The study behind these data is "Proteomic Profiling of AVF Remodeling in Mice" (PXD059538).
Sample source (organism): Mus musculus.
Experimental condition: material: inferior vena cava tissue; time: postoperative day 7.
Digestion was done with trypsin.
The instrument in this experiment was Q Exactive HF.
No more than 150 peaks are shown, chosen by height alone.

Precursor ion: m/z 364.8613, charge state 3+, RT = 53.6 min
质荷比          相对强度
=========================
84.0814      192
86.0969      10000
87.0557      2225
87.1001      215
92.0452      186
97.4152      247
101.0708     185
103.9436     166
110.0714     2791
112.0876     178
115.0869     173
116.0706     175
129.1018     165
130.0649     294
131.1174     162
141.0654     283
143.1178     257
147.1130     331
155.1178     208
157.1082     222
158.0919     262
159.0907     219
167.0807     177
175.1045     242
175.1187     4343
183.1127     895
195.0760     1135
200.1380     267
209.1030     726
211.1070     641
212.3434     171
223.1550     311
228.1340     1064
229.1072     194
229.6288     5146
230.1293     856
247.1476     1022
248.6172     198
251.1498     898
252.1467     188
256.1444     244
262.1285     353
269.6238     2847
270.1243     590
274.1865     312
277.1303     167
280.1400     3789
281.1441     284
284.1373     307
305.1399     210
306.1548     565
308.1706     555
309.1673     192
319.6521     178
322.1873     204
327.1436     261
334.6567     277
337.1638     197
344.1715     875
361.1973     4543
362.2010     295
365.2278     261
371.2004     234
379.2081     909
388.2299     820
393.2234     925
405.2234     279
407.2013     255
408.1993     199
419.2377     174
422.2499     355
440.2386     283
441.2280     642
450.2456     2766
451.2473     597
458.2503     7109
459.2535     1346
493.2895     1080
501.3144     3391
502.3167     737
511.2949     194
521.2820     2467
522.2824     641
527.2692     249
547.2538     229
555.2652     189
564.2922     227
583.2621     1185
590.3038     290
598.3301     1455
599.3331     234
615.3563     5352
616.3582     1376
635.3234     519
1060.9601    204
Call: AAHLGANPWR
How sure: 0.99
Molecular formula: C49H73N17O12
Theoretical neutral mass: 1091.5625 Da
Error: -0.4 ppm
Backbone bonds with an ion: 7 of 9
Protein match: Platelet glycoprotein Ib beta chain (Gp1bb, P56400)
Location: 83-92
Observed mass: 1091.562 Da
Residues whose order the peaks leave open: A1-H3
Annotation: 175.1187 y1 +R, 361.1973 y2 +W, 458.2503 y3 +P, 229.6288 y3^2, 280.1400 b3 +AAH, 393.2234 b4 +L, 450.2456 b5 +G, 521.2820 b6 +A, 635.3234 b7 +N, 157.1082 y1-18, 158.0919 y1-17, 344.1715 y2-17, 440.2386 y3-18, 441.2280 y3-17, 555.2652 y4-17, 262.1285 b3-18, 115.0869 a2, 252.1467 a3, 365.2278 a4, 422.2499 a5, 493.2895 a6, 209.1030 internal-AH, 223.1550 internal-HL-28, 251.1498 internal-HL, 256.1444 internal-PW-28, 284.1373 internal-PW, 308.1706 internal-HLG, 322.1873 internal-AHL, 379.2081 internal-AHLG, 86.0969 immonium L/I, 87.0557 immonium N, 110.0714 immonium H, 112.0876 immonium R-17, 159.0907 immonium W, 87.1001 immonium L/I M+1, 230.1293 y3^2 M+1, 281.1441 b3 M+1, 362.2010 y2 M+1, 451.2473 b5 M+1, 459.2535 y3 M+1, 522.2824 b6 M+1